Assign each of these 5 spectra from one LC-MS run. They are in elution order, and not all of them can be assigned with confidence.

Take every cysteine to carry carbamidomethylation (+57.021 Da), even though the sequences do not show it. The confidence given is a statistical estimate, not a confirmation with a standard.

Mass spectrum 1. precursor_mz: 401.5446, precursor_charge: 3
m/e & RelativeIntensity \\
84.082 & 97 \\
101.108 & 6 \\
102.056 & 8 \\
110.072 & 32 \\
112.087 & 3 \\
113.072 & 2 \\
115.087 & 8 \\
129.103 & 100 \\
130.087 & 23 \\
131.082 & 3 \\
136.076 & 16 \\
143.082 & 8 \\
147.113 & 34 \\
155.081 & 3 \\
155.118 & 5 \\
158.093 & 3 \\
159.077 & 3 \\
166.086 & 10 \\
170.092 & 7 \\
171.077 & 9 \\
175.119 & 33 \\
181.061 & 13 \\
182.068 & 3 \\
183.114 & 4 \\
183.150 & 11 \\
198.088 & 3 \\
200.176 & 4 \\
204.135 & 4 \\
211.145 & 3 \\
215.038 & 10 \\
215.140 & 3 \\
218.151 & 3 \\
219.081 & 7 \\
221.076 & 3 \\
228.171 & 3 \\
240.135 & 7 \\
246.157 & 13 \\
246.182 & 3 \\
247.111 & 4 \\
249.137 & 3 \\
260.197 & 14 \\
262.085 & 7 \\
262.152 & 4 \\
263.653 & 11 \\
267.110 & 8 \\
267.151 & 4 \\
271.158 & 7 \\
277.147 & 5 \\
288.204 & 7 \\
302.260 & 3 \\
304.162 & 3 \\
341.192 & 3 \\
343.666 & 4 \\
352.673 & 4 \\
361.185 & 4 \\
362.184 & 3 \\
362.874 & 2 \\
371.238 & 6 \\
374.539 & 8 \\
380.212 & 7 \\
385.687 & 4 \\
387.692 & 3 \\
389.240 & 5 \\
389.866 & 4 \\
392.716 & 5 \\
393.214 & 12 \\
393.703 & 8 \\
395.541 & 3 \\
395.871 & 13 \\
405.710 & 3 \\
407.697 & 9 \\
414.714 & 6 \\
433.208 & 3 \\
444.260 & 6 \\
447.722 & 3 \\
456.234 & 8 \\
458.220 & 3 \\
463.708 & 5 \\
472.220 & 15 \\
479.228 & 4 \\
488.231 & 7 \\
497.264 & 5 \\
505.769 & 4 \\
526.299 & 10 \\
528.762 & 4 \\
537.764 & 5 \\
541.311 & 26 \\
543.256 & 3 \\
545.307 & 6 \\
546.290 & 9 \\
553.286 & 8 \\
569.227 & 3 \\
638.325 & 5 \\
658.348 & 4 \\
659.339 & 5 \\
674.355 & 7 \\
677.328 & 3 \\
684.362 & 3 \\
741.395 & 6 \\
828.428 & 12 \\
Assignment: KVM[+15.9949]SGGTHELK
ID confidence: 99%
Peak labels: 84.082 imm(K-NH3) | 101.108 a1 | 102.056 imm(E) | 110.072 imm(H) | 129.103 y1-H2O | 130.087 y1-NH3 | 147.113 y1 | 200.176 a2 | 211.145 b2-NH3 | 228.171 b2 | 260.197 y2 | 263.653 y4²⁺ | 380.212 parent-CH4SO³⁺ | 389.240 y3 | 395.541 parent-H2O³⁺ | 395.871 parent-NH3³⁺ | 405.710 y8-H2O²⁺ | 407.697 b8²⁺ | 414.714 y8²⁺ | 456.234 y9-CH4SO²⁺ | 463.708 b9-NH3²⁺ | 472.220 b9²⁺ | 479.228 y9-H2O²⁺ | 488.231 y9²⁺ | 505.769 y10-CH4SO²⁺ | 526.299 y4 | 528.762 b10²⁺ | 537.764 y10²⁺ | 677.328 b7 | 684.362 y6 | 741.395 y7 | 828.428 y8

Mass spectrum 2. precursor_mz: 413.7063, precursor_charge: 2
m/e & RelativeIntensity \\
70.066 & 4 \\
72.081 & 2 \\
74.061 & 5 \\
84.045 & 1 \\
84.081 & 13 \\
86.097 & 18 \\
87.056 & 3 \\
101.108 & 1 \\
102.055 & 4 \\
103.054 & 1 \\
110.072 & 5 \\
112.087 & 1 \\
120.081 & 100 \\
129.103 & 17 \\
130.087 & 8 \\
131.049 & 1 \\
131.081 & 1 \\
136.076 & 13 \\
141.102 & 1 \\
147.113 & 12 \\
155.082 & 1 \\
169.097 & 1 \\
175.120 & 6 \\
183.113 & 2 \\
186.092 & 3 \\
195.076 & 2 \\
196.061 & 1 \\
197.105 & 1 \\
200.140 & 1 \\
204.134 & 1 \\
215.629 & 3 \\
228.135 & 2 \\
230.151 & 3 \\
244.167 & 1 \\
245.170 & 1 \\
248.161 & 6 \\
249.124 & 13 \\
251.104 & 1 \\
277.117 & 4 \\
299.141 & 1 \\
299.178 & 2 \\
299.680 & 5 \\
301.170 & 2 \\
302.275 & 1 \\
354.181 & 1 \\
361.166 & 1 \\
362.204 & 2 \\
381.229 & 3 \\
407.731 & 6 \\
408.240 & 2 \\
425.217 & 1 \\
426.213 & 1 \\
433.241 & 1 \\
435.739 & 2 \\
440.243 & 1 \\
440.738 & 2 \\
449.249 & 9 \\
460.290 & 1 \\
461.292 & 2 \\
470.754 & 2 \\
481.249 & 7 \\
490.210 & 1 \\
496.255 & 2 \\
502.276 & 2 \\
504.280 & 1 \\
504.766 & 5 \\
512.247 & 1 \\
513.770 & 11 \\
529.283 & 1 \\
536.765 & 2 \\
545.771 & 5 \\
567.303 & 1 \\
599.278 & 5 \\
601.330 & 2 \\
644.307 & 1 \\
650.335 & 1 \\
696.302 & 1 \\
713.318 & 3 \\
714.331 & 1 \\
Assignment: INSSYSR
ID confidence: 90%
Peak labels: 86.097 imm(L/I) | 87.056 imm(N) | 112.087 imm(R-NH3) | 136.076 imm(Y) | 175.120 y1 | 200.140 a2 | 228.135 b2 | 425.217 y3 | 512.247 y4 | 599.278 y5 | 696.302 y6-NH3 | 713.318 y6

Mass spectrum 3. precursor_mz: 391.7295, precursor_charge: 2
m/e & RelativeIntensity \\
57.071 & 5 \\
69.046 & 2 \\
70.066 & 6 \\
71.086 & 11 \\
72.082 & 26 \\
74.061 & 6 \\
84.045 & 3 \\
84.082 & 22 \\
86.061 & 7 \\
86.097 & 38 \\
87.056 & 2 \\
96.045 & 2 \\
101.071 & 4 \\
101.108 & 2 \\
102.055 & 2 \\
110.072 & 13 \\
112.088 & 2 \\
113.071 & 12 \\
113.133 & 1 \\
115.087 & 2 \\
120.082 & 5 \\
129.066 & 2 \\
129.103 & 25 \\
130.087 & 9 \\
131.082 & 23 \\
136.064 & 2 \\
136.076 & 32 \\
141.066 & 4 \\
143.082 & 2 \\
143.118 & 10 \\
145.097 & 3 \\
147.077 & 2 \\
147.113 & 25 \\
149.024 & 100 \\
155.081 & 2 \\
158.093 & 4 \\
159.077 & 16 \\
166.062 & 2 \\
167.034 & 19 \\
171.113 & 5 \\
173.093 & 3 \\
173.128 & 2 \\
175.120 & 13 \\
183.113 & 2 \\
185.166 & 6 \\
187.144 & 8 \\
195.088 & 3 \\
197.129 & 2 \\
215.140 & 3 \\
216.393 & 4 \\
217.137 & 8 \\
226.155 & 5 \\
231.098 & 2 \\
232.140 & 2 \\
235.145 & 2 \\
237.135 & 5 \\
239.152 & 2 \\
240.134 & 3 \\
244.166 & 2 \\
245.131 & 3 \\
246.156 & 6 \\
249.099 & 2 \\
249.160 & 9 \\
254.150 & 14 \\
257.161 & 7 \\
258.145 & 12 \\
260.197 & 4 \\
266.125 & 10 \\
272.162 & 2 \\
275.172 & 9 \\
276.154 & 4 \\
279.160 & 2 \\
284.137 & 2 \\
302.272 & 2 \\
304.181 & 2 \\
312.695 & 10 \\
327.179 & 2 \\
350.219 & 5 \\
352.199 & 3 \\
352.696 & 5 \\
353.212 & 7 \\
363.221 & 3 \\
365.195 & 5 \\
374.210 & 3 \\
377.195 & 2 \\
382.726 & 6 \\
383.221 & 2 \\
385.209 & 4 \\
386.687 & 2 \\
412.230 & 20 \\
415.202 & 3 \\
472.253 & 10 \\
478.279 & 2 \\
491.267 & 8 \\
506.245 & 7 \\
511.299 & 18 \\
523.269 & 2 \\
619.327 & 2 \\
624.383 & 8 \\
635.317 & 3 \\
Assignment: ASLNHLK
ID confidence: 70%
Peak labels: 84.082 imm(K-NH3) | 86.097 imm(L/I) | 87.056 imm(N) | 101.108 imm(K) | 110.072 imm(H) | 129.103 y1-H2O | 130.087 y1-NH3 | 131.082 a2 | 141.066 b2-H2O | 147.113 y1 | 159.077 b2 | 244.166 a3 | 254.150 b3-H2O | 260.197 y2 | 272.162 b3 | 304.181 y5-NH3²⁺ | 312.695 y5²⁺ | 365.195 LNH internal | 382.726 parent-H2O²⁺ | 383.221 parent-NH3²⁺ | 478.279 LNHL internal | 511.299 y4 | 523.269 b5 | 619.327 b6-NH3 | 624.383 y5

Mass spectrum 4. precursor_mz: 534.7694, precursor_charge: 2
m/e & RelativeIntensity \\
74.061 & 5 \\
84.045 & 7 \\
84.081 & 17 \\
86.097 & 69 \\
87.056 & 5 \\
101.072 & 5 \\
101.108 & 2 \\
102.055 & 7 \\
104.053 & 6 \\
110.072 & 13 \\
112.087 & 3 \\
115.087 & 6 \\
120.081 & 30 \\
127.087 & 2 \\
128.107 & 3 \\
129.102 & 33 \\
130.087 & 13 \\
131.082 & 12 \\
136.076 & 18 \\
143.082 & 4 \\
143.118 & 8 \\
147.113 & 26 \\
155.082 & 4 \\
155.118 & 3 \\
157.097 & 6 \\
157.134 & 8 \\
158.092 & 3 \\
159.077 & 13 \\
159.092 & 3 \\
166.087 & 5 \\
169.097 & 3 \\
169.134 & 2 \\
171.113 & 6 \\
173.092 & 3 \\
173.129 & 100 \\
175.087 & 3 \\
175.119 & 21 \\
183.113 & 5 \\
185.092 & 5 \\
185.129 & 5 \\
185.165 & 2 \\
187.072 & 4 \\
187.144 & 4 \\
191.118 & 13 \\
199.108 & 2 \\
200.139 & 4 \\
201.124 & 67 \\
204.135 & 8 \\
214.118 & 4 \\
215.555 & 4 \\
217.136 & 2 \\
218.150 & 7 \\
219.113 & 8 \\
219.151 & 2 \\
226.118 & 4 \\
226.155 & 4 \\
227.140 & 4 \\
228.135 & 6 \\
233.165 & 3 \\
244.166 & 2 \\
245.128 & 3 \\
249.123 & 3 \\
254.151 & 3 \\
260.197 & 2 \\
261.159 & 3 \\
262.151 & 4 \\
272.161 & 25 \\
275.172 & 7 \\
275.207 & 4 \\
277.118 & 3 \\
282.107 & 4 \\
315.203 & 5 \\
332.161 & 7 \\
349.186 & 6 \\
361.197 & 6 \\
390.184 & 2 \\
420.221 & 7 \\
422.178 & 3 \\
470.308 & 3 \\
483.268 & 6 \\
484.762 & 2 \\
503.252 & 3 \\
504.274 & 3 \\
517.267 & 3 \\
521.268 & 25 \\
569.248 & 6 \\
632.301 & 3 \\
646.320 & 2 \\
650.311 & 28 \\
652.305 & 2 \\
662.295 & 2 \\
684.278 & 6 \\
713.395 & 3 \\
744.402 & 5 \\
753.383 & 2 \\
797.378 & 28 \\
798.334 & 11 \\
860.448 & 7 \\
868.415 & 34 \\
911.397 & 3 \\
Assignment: SLAFETASSR
ID confidence: 99%
Peak labels: 74.061 imm(T) | 84.045 imm(E-H2O) | 86.097 imm(L/I) | 102.055 imm(E) | 112.087 imm(R-NH3) | 120.081 imm(F) | 131.082 AS-CO internal | 155.082 TA-H2O internal | 157.134 LA-CO internal | 158.092 y1-NH3 | 159.077 AS internal | 173.092 TA internal | 173.129 a2 | 175.119 y1 | 183.113 b2-H2O | 185.129 LA internal | 191.118 AF-CO internal | 201.124 b2 | 219.113 AF internal | 244.166 a3 | 245.128 y2-NH3 | 249.123 FE-CO internal | 254.151 b3-H2O | 262.151 y2 | 272.161 b3 | 277.118 FE internal | 349.186 y3 | 390.184 y7-H2O²⁺ | 420.221 y4 | 503.252 y5-H2O | 521.268 y5 | 632.301 y6-H2O | 650.311 y6 | 797.378 y7 | 868.415 y8

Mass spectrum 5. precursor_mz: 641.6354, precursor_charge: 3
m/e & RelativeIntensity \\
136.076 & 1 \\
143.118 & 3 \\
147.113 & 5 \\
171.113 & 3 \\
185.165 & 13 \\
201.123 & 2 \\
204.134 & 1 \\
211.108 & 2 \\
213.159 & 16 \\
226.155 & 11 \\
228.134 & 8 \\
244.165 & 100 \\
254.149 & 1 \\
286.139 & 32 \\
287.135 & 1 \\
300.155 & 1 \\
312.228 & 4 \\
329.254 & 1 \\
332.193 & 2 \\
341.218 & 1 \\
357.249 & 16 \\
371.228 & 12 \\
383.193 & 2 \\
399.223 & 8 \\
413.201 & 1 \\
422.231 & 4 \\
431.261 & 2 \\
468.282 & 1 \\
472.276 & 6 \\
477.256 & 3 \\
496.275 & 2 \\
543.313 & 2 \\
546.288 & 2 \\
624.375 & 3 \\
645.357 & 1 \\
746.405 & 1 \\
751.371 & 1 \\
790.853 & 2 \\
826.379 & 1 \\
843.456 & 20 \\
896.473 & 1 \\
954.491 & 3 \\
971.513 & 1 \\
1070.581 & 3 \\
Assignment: GLTACDEGPGTIGDRFEK
ID confidence: 90%
Peak labels: 143.118 a2 | 147.113 y1 | 171.113 b2 | 244.165 a3 | 254.149 b3-H2O | 286.139 IGD internal | 751.371 y6 | 790.853 y14²⁺ | 826.379 y15²⁺
Likely also present: VIVQPTVDVQGK/2 at m/z 641.87, with 204.134 y2 | 213.159 b2 | 312.228 b3 | 332.193 y3 | 431.261 y4 | 546.288 y5 | 645.357 y6 | 746.405 y7 | 843.456 y8 | 971.513 y9 | 1070.581 y10

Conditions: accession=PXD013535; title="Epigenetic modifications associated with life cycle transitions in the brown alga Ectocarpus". The sample derives from Ectocarpus siliculosus. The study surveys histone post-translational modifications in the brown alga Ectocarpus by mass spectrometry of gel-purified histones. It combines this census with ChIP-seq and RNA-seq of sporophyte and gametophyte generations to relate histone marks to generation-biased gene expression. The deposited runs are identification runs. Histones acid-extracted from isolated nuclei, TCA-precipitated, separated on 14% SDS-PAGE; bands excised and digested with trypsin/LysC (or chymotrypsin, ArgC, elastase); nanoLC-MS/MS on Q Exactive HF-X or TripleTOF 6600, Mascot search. The sample: strain: Ec32; material: histones from isolated nuclei; extract: acid-extracted histones, SDS-PAGE gel band, protease digest. The proteins underwent trypsin digestion. Instrument: Q Exactive HF-X (fragmentation by HCD).